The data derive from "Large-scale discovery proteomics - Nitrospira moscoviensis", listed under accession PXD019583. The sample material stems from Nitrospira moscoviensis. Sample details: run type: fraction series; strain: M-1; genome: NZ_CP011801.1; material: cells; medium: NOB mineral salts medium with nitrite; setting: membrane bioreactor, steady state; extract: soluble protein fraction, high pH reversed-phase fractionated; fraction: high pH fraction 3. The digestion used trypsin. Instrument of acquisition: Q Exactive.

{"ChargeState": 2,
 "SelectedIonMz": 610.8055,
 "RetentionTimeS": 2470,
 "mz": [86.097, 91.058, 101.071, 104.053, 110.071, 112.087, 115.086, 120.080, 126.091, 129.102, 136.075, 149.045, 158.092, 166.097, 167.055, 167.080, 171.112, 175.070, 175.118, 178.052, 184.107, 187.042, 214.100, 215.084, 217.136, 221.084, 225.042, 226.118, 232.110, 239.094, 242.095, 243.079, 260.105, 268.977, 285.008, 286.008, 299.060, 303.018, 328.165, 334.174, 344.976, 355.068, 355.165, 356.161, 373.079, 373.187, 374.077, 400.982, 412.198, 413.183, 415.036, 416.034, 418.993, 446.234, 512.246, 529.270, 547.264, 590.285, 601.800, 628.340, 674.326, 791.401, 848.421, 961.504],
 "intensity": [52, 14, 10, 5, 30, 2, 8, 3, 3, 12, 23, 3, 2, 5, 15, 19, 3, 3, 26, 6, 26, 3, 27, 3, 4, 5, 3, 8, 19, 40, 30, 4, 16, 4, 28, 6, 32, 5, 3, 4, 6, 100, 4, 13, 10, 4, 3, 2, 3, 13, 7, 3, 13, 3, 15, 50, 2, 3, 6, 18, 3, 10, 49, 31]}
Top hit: QMIGYVPQER
Confidence: 0.99
PTMs: none
Elemental formula: C53H85N15O16S
Precursor error: -4.5 ppm
Share of listed intensity explained: 47%
Cleavages seen: 6 of 9
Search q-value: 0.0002
Taxon: Nitrospira moscoviensis
Order not shown by the fragments: Q1-M2, P7-E9
Peak annotations:
86.097 → Imm-L/I
529.270 → y4
848.421 → y7
961.504 → y8
242.095 → b2-H2O
175.118 → y1
136.075 → Imm-Y
232.110 → a2
628.340 → y5
260.105 → b2
512.246 → y4-NH3
356.161 → b3-NH3
413.183 → b4-NH3
101.071 → a1
791.401 → y6
226.118 → PQ internal
601.800 → parent-H2O++
104.053 → Imm-M
243.079 → b2-NH3
373.187 → b3
334.174 → IGY internal
171.112 → IG internal
412.198 → b4-H2O
674.326 → b6-H2O
158.092 → y1-NH3
112.087 → Imm-R-NH3